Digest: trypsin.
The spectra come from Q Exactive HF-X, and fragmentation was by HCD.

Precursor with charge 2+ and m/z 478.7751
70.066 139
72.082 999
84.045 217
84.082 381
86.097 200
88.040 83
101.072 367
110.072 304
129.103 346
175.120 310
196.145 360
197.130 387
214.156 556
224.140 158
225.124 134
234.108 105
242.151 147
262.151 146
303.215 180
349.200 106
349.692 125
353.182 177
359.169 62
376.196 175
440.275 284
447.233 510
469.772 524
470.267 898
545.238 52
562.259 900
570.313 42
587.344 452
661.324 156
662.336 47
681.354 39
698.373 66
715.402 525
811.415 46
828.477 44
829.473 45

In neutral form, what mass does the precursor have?
955.536 Da, found by subtracting 1.00728 from the m/z and multiplying the difference by 2.

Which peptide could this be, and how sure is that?
QIQFHRK
Est. probability: 99%

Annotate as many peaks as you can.
84.045 immonium Q-NH3
84.082 immonium K-NH3
86.097 immonium L/I
101.072 a1
110.072 immonium H
129.103 y1-H2O
214.156 a2
224.140 b2-H2O
225.124 b2-NH3
242.151 b2
303.215 y2
349.692 y5-NH3^2
353.182 b3-NH3
440.275 y3
469.772 p-H2O^2
470.267 p-NH3^2
570.313 y4-NH3
587.344 y4
698.373 y5-NH3
715.402 y5

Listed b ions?
b2.

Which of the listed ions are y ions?
y2, y3, y4 and y5.

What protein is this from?
GTP-binding nuclear protein Ran (P38545), residues 134 to 140.